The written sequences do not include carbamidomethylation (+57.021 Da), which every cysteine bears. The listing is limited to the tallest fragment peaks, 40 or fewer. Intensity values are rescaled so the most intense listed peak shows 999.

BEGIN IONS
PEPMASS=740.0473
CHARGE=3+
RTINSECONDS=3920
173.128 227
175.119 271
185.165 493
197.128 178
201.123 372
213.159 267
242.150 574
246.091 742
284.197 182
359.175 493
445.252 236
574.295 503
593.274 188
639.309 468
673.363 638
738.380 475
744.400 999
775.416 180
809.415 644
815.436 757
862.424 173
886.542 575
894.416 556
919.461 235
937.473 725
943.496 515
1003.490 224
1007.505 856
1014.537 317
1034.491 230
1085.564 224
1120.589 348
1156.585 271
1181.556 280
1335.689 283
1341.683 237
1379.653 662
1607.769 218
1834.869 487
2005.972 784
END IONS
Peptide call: AAVIDPYFGQAAAQAAVENVGR, 99%
Molecular formula: C98H152N28O31
Precursor error: +1.0 ppm
Cleavages seen: 11 of 21
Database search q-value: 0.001
Source protein: Ascorbate-specific PTS system EIIC component (FUT82_11205, A0A0B7GPY1)
Location: 81-102
Neutral mass: 2217.120 Da
Residues whose order the peaks leave open: A1-V3, I4-F8, G9-A11, N19-G21
Matched peaks: {"y1": 175.119, "b3": 242.150, "int. AVI": 284.197, "y4": 445.252, "y5": 574.295, "int. PYFGQ": 593.274, "y6": 673.363, "y7": 744.400, "y8": 815.436, "y9": 943.496, "y10": 1014.537, "y11": 1085.564, "y14": 1341.683}

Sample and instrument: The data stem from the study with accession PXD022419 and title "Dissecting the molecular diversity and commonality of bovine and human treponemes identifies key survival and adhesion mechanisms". Sample details: organism: Treponema phagedenis; material: cell pellet. The proteins were cleaved with trypsin. What were the spectra measured on? Q Exactive.